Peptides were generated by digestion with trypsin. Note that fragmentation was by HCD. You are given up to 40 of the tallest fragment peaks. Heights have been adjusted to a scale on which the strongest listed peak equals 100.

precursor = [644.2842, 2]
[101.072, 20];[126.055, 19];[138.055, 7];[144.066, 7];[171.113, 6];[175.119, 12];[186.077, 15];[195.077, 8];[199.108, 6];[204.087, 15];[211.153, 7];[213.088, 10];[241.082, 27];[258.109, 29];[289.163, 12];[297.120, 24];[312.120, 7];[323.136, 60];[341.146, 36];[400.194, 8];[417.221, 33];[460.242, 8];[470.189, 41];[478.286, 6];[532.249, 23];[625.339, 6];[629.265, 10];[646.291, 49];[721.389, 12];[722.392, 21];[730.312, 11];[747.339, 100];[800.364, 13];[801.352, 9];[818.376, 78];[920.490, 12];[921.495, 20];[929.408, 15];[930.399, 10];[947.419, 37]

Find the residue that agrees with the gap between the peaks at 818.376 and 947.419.
Taking the difference yields 129.043, in agreement with glutamate (E), residue mass 129.043.

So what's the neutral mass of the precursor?
Multiplying (m/z − 1.00728) by 2 gives a neutral mass of 1286.554 Da.

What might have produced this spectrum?
[Gln->pyro-Glu]-QTQEATNDQNR (secure)

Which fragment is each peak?
101.072 = immonium Q, 175.119 = y1, 195.077 = b2-H2O, 213.088 = b2, 258.109 = int QE, 289.163 = y2, 323.136 = b3-H2O, 341.146 = b3, 400.194 = y3-NH3, 417.221 = y3, 470.189 = b4, 532.249 = y4, 629.265 = y5-NH3, 646.291 = y5, 730.312 = y6-NH3, 747.339 = y6, 800.364 = y7-H2O, 801.352 = y7-NH3, 818.376 = y7, 929.408 = y8-H2O, 930.399 = y8-NH3, 947.419 = y8